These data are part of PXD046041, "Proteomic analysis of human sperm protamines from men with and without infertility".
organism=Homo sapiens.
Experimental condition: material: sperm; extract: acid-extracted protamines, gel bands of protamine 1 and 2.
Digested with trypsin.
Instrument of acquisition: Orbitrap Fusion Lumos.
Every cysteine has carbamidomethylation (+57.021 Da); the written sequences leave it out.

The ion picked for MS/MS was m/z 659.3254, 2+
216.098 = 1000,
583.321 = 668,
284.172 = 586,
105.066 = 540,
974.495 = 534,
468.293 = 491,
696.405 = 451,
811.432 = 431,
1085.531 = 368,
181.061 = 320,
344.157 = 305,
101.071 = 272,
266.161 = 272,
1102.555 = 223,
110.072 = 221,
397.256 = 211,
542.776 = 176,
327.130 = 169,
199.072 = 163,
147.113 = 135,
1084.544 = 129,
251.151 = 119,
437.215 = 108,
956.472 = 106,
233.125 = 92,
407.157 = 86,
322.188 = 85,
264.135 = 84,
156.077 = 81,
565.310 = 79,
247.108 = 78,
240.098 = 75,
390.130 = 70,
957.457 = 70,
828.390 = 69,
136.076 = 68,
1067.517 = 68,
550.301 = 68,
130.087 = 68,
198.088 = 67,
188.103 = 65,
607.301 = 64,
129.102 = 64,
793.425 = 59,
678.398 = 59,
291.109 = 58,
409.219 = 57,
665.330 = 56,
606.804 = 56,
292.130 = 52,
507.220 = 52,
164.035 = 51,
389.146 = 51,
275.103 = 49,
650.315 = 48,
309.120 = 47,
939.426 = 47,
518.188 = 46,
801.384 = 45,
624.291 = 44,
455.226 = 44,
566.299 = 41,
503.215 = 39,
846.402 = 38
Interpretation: SQQYDLN[+0.9840]ALHK [99%]
Modified residues: deamidation on N7
Molecular formula: C57H88N16O20
Intensity explained: 77%
Cleavages seen: 9 of 10
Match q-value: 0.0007
Measured neutral mass: 1316.636 Da
Residues whose order the peaks leave open: S1-Q2
Marked peaks:
101.071 → imm Q
110.072 → imm H
129.102 → y1-H2O
130.087 → y1-NH3
136.076 → imm Y
147.113 → y1
188.103 → a2
198.088 → b2-H2O
199.072 → b2-NH3
216.098 → b2
251.151 → int LH
264.135 → int QY-CO
266.161 → y2-H2O
284.172 → y2
292.130 → int QY
322.188 → int ALH
327.130 → b3-NH3
344.157 → b3
397.256 → y3
407.157 → int QYD
437.215 → int N[+0.9840]ALH
468.293 → y4
507.220 → b4
542.776 → y9-H2O++
566.299 → y5-NH3
583.321 → y5
606.804 → y10-H2O++
607.301 → y10-NH3++
650.315 → prec-H2O++
696.405 → y6
793.425 → y7-H2O
811.432 → y7
974.495 → y8
1084.544 → y9-H2O
1085.531 → y9-NH3
1102.555 → y9